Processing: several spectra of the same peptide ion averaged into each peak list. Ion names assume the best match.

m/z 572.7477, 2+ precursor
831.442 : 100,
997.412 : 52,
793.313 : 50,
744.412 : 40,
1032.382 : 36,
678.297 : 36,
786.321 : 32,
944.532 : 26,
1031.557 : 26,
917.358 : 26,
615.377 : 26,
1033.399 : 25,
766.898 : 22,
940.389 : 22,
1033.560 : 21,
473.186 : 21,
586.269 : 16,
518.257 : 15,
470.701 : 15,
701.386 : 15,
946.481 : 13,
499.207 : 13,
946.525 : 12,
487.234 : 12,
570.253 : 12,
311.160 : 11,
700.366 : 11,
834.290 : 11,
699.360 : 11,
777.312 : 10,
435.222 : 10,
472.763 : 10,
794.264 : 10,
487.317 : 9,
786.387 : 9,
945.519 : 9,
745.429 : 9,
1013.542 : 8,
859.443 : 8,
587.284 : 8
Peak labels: [(518.257, "y4"), (678.297, "y5 +C[+57.0215]"), (793.313, "y6 +D"), (940.389, "y7 +F"), (470.701, "y7++"), (997.412, "y8 +G"), (499.207, "y8++")]
Candidate peptides:
1) FGFDC[+57.0215]FSHK (high, 99%)
PTMs: carbamidomethylation on C5
Stretches of unproven order: F6-K9

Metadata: The sample under study is from Zea mays. The technique used to fragment the peptides was CID.